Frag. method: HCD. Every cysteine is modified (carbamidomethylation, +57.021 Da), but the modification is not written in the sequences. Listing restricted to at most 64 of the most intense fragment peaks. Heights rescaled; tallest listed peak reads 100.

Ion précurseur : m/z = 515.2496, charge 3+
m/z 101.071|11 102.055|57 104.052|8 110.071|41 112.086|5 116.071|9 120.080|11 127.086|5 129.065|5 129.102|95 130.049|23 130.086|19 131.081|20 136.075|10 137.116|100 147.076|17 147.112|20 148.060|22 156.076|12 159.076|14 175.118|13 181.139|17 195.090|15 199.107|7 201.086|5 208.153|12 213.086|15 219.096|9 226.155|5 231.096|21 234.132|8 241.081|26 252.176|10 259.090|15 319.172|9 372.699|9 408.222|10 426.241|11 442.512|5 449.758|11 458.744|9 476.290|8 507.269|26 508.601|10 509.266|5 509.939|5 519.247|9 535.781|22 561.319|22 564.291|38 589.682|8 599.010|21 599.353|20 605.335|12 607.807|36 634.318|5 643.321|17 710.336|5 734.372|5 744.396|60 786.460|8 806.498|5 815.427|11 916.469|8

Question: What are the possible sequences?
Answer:
1. EEASGGPTAPKAESGR (very strong)

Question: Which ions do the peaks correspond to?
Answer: y1 = 175.118, y3 = 319.172, y5 = 519.247, y7 = 744.396, y7^2 = 372.699, y8 = 815.427, y8^2 = 408.222, y9 = 916.469, y9^2 = 458.744, y10^2 = 507.269, y11^2 = 535.781, y12^2 = 564.291, y13^2 = 607.807, y14^2 = 643.321, b2 = 259.090, y14-18^2 = 634.318, b2-18 = 241.081, a1 = 102.055, a2 = 231.096, imm(R-17) = 112.086

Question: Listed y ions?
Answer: y1, y3, y5, y7, y8, y9, y10, y11, y12, y13 and y14.